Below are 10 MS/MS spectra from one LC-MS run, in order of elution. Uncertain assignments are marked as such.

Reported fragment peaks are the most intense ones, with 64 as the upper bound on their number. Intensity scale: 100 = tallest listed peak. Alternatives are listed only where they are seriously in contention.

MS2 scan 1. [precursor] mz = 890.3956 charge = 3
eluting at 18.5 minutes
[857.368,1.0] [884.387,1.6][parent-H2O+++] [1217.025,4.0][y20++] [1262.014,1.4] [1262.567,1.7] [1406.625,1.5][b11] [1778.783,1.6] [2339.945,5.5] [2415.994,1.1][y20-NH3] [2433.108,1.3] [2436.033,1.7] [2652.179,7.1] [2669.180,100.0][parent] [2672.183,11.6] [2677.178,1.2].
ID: VHKEC[+57.0215]C[+57.0215]H[+57.0215]GDLLEC[+57.0215]ADDRADLAK
Assignment confidence: 10%
Competing matches: VHK[+57.0215]EC[+57.0215]C[+57.0215]HGDLLEC[+57.0215]ADDRADLAK, probability 5%; [+57.0215]-VHKEC[+57.0215]C[+57.0215]HGDLLEC[+57.0215]ADDRADLAK, probability 5%; VHKE[+57.0215]C[+57.0215]C[+57.0215]HGDLLEC[+57.0215]ADDRADLAK, probability 5%
The fragments leave the site open.
Precursor neutral mass: 2668.165 Da

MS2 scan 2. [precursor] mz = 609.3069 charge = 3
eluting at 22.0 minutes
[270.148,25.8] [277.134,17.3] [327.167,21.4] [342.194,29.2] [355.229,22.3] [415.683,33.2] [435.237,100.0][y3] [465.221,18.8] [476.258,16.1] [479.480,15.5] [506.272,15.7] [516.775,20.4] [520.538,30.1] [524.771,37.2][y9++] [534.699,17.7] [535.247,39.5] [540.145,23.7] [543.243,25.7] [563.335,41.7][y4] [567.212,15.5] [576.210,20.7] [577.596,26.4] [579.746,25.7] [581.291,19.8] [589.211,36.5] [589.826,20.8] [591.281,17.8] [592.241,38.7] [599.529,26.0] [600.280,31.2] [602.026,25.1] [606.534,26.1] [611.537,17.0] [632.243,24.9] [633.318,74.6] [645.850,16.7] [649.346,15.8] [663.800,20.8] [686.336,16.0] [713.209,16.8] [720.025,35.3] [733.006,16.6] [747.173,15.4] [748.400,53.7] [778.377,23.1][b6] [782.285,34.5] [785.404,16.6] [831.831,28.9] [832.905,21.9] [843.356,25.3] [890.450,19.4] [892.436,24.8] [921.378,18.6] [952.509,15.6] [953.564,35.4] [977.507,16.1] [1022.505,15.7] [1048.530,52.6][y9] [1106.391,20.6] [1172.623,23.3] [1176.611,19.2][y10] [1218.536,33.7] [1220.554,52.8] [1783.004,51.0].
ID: EMYLIQPDSSVKPYR
Assignment confidence: 35%
Precursor neutral mass: 1824.899 Da

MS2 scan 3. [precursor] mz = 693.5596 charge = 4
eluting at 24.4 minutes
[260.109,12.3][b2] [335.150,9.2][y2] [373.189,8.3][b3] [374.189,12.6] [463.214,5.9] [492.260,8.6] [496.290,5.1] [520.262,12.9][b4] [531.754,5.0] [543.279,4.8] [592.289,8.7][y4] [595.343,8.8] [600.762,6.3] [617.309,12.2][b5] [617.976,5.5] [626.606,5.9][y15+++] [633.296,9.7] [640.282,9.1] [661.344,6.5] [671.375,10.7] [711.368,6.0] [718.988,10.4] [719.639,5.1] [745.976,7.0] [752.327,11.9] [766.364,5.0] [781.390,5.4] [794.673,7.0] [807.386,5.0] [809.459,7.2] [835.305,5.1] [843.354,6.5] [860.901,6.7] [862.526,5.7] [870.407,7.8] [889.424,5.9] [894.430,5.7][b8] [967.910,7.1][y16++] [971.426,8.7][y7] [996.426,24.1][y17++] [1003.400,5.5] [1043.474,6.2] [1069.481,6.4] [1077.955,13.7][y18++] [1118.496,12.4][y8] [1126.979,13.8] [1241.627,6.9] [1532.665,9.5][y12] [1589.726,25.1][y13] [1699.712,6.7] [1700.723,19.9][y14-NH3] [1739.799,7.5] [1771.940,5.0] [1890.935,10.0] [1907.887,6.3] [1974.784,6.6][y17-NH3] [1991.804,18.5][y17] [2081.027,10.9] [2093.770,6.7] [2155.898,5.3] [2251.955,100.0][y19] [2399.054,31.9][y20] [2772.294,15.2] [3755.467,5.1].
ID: C[+57.0215]VLFPYGGC[+57.0215]QGN[+0.9840]GNKFYSEKEC[+57.0215]R
Assignment confidence: 75%
Competing matches: C[+57.0215]VLFPYGGC[+57.0215]QGNGN[+0.9840]KFYSEKEC[+57.0215]R, probability 10%
The fragments leave the site open.
Source protein: Protein AMBP (AMBP, P02760); Species: Homo sapiens; Precursor neutral mass: 2770.209 Da

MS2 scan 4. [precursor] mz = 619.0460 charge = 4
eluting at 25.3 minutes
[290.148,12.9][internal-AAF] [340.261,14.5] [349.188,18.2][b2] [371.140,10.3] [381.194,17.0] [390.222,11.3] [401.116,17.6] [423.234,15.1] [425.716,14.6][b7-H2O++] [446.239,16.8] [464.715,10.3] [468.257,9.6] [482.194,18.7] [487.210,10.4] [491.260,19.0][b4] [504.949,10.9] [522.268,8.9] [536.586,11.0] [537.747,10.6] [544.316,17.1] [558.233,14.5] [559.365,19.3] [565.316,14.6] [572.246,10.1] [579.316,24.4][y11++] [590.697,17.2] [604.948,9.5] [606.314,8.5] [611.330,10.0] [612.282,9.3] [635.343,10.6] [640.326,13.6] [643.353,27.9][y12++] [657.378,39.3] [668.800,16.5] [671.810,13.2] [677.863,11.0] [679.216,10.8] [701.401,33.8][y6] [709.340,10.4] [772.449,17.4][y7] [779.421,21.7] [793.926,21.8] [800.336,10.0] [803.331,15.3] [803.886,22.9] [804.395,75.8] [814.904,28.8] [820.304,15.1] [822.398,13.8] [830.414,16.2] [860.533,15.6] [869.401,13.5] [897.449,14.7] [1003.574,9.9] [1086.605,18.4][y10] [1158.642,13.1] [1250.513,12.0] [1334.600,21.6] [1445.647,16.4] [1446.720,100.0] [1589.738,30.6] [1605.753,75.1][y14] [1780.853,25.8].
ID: YK[+57.0215]AAFTEC[+57.0215]C[+57.0215]QAADKAAC[+57.0215]LLPK
Assignment confidence: 20%
Competing matches: [+57.0215]-YKAAFTEC[+57.0215]C[+57.0215]QAADKAAC[+57.0215]LLPK, probability 15%
The fragments leave the site open.
Precursor neutral mass: 2472.155 Da

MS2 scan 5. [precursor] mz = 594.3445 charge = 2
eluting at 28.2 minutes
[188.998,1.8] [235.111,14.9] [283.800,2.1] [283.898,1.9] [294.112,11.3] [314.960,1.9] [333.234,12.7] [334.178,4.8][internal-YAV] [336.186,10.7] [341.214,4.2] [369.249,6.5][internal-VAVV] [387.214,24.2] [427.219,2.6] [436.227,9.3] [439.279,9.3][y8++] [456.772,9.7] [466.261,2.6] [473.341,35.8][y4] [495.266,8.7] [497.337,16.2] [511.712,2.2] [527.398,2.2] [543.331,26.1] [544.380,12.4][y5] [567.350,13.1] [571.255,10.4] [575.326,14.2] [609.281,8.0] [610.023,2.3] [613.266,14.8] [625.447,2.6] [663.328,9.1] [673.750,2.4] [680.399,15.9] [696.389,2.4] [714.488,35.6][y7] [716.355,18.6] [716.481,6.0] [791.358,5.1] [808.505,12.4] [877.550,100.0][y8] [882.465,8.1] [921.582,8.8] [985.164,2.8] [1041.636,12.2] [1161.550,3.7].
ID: FYYAVAVVKK
Assignment confidence: 65%
Precursor neutral mass: 1186.674 Da

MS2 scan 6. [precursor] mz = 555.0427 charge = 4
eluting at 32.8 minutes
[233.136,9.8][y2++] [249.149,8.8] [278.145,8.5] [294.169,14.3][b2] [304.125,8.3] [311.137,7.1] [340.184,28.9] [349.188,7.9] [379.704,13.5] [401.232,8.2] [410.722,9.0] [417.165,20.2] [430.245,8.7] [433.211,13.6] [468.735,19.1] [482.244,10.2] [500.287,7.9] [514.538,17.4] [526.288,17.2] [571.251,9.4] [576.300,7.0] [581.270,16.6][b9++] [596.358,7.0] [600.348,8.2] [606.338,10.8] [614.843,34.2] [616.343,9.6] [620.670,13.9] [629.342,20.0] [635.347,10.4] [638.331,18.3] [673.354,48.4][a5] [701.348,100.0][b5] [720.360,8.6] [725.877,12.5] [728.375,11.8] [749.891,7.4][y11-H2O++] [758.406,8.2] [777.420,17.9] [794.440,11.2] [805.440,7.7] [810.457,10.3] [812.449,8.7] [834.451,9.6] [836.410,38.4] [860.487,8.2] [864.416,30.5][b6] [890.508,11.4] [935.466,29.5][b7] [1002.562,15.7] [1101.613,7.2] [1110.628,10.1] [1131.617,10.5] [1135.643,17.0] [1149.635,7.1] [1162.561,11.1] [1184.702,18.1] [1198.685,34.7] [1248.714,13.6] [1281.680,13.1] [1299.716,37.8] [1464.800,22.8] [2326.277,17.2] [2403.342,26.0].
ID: RHPYFYAPELLFFAK[+162.0528]R
Assignment confidence: 25%
Precursor neutral mass: 2216.142 Da

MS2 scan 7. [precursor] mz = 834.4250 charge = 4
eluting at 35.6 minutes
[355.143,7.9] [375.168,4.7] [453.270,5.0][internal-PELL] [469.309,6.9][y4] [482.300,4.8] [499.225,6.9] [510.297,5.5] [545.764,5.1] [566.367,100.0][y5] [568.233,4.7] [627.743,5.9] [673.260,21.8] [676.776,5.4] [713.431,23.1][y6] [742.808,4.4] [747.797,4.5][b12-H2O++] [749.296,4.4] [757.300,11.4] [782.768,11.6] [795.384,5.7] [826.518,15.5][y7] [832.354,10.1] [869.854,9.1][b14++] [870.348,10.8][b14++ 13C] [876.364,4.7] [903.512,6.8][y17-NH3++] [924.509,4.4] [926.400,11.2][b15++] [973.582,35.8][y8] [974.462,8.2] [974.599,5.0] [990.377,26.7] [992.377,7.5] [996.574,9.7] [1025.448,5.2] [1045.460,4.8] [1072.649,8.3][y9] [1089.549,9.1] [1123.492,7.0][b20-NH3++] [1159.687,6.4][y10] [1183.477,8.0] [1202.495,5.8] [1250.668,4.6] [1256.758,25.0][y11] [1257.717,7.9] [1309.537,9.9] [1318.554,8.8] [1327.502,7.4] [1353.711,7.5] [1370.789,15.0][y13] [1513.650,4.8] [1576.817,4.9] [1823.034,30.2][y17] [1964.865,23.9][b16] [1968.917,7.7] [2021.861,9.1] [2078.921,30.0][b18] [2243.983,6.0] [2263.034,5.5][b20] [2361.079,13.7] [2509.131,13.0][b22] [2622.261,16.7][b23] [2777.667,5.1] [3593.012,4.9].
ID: C[+57.0215]PTC[+57.0215]PTC[+57.0215]HK[+14.0157]C[+57.0215]PVPELLGGPSVFIFPPKPK
Assignment confidence: 25%
Precursor neutral mass: 3333.671 Da

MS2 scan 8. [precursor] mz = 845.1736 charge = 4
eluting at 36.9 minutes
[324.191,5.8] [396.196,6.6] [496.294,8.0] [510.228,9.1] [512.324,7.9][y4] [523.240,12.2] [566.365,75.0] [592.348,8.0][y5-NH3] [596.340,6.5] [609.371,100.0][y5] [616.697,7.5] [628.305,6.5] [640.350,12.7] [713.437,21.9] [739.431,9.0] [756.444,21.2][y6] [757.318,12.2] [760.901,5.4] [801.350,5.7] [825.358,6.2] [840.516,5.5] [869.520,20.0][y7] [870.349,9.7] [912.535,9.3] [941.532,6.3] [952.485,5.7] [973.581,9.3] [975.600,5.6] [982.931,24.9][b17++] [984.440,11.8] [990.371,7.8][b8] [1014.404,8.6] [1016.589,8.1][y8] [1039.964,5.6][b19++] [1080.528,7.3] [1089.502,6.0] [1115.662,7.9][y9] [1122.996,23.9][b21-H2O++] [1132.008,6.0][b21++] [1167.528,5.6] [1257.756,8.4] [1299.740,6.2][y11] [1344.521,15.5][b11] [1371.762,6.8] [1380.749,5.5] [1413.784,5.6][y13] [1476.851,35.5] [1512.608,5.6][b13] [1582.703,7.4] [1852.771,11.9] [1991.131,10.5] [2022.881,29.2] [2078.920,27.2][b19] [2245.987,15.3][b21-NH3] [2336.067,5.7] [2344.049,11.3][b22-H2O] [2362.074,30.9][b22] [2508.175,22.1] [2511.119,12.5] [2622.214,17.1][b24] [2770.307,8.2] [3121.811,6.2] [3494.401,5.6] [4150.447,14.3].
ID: SC[+57.0215]DKTHTC[+57.0215]PPC[+57.0215]PAPELLGGPSVFLFPPK[+43.0058]PK
Assignment confidence: 40%
Precursor neutral mass: 3376.665 Da

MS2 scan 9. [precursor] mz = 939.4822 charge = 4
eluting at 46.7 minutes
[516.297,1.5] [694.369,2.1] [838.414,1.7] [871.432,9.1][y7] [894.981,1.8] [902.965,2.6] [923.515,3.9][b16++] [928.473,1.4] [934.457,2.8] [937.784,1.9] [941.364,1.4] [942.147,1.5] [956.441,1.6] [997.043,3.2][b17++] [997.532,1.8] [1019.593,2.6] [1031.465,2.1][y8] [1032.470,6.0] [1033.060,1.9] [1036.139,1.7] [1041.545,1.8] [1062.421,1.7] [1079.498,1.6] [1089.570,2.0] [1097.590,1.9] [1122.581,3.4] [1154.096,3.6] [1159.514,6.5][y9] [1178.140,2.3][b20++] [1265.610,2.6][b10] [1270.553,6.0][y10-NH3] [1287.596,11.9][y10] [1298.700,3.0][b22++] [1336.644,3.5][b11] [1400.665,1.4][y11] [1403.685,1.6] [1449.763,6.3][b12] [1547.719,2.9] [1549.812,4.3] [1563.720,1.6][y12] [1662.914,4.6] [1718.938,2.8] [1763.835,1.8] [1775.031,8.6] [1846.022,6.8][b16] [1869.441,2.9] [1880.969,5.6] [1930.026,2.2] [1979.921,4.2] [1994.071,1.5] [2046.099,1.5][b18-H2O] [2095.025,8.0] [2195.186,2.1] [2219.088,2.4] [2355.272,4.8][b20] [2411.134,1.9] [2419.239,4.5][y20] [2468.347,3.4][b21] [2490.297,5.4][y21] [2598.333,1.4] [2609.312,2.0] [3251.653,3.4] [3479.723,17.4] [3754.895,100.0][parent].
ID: [+57.0215]-FKDLGEENFKALVLIAFAQYLQQC[+57.0215]PFEDHVK
Assignment confidence: 15%
Competing matches: FKDLGEENFK[+57.0215]ALVLIAFAQYLQQC[+57.0215]PFEDHVK, probability 5%; FK[+57.0215]DLGEENFKALVLIAFAQYLQQC[+57.0215]PFEDHVK, probability 5%
The fragments leave the site open.
Precursor neutral mass: 3753.900 Da

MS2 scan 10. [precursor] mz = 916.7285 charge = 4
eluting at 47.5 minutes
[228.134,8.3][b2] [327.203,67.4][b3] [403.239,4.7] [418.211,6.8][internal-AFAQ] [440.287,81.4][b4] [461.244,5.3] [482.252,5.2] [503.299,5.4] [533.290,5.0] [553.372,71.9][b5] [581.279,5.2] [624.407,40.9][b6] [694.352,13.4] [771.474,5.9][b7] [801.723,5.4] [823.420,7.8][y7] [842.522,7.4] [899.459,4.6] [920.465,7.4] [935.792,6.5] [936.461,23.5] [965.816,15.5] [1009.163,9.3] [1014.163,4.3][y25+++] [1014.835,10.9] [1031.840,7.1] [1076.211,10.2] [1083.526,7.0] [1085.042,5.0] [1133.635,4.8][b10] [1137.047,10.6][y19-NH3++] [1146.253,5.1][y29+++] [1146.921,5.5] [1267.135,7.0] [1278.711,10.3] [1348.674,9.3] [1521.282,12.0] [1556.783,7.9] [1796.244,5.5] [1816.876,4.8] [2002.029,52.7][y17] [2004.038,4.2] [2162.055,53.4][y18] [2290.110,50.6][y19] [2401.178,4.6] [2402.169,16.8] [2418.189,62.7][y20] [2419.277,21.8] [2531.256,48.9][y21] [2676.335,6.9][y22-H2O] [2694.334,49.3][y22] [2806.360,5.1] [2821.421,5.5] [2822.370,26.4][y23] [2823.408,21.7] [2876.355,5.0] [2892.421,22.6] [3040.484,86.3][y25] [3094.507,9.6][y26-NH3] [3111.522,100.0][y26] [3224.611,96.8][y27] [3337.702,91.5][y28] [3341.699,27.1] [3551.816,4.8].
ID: [+43.0058]-ALVLIAFAQYLQQC[+57.0215]PFEDHVKLVNEVTEFAK
Assignment confidence: 40%
Precursor neutral mass: 3662.885 Da

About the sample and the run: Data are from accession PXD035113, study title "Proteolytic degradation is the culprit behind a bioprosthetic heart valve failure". The sample material stems from Homo sapiens. Peptides were produced with trypsin as the protease. For these measurements the instrument was maXis.